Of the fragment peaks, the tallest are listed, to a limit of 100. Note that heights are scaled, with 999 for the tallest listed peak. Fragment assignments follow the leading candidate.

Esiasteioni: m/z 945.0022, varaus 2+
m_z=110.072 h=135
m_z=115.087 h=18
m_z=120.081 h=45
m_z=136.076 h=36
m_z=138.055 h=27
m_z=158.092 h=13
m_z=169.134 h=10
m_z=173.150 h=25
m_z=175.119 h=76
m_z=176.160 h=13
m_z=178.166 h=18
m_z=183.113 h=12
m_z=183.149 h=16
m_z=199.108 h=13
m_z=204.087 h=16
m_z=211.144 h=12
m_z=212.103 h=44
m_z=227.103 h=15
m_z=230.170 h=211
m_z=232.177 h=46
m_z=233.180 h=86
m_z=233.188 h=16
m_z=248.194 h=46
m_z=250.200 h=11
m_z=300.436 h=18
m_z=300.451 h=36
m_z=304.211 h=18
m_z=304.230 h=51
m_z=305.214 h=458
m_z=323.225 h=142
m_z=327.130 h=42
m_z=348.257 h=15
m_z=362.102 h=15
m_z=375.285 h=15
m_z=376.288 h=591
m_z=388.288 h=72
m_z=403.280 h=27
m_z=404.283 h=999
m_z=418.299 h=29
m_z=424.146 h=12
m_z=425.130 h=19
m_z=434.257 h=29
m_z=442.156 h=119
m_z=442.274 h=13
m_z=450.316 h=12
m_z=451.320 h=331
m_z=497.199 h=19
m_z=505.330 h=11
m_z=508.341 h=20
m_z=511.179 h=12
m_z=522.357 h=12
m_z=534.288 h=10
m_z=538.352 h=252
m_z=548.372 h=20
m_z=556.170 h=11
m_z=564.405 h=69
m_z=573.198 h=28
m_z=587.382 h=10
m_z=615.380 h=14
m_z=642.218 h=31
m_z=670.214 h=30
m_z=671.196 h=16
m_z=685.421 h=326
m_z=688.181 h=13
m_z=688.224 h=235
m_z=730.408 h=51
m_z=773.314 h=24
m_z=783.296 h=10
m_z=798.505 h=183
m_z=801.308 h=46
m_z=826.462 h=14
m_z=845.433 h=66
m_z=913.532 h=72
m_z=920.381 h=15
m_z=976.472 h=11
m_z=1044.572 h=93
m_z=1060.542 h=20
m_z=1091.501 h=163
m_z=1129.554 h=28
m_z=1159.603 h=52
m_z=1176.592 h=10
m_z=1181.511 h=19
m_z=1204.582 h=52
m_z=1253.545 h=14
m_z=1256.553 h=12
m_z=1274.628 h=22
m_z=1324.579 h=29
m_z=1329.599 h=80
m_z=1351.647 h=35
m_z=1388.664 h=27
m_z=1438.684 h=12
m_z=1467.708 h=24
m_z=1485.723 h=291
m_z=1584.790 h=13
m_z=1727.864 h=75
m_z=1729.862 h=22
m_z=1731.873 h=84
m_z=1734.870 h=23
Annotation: 451.320 -> y1 +K[+304.2071], 538.352 -> y2 +S, 685.421 -> y3 +F, 798.505 -> y4 +I, 913.532 -> y5 +D, 1044.572 -> y6 +M, 1159.603 -> y7 +D, 1274.628 -> y8 +D, 1388.664 -> y9 +N, 1485.723 -> y10 +P, 404.283 -> b1 +[+304.2071]-V, 615.380 -> b3 +PN, 730.408 -> b4 +D, 845.433 -> b5 +D, 976.472 -> b6 +M, 1091.501 -> b7 +D, 1204.582 -> b8 +I, 1351.647 -> b9 +F, 1438.684 -> b10 +S, 1467.708 -> y10-H2O, 376.288 -> a1, 587.382 -> a3, 1176.592 -> a8, 212.103 -> int. PN, 327.130 -> int. PND, 362.102 -> int. DDM, 442.156 -> int. PNDD, 573.198 -> int. PNDDM, 688.224 -> int. PNDDMD, 120.081 -> immonium F, 305.214 -> intact tag
Suggested sequence: [+304.2071]-VPNDDMDIFSK[+304.2071], near certain, 99%
PTMs: a TMTpro tag on the N-terminus and a TMTpro tag on K11
Molecular formula: C71[13C]14H135N15[15N]4O26S
Theoretical neutral mass: 1887.9897 Da
Precursor error: +0.1 ppm
Intensity explained: 68%
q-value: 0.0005
Species: Homo sapiens

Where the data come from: The biological material was derived from Homo sapiens. Protease for the digest: trypsin. Instrument | Q Exactive HF-X. These are deconvoluted peaks, so an ion of higher charge, the precursor included, can appear at its 1+ m/z.